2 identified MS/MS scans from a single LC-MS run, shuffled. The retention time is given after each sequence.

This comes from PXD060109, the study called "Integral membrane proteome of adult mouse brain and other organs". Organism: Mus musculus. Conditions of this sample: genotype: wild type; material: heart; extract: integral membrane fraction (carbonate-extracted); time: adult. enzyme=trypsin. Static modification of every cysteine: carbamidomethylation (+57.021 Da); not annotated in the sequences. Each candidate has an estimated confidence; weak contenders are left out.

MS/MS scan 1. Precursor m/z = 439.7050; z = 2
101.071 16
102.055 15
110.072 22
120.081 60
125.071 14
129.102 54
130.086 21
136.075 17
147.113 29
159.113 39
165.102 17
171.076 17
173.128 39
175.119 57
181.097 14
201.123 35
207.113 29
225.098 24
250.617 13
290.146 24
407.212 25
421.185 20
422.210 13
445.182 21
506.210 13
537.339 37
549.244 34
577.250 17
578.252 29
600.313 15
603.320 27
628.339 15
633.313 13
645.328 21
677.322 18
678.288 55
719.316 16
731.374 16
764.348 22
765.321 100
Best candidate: LSEQMS(fo)R [strong, 90%]
Peak labels: 765.32 y6+, 175.12 y1+, 678.29 y5+, 173.13 a2+, 201.12 b2+, 549.24 y4+, 290.15 y2+, 421.19 y3+, 101.07 Imm-Q, 102.06 Imm-E
Eluted at 33.4 min

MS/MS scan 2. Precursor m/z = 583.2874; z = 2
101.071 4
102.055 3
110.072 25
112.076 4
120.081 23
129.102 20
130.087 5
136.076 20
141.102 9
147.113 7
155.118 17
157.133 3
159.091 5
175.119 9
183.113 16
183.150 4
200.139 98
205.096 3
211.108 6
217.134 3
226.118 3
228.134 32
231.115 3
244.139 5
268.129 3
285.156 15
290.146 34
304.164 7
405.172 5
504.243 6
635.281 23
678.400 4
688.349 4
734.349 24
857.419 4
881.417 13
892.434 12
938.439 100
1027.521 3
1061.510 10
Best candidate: NIGFVMVDS(fo)R [strong, 90%]
Peak labels: 938.44 y8+, 200.14 a2+, 290.15 y2+, 228.13 b2+, 734.35 y6+, 635.28 y5+, 120.08 Imm-F, 285.16 b3+, 881.42 y7+, 175.12 y1+, 304.16 internal GFV, 504.24 y4+, 211.11 b2-NH3+, 405.17 y3+, 268.13 b3-NH3+, 231.12 internal VM, 205.10 internal GF
Eluted at 98.0 min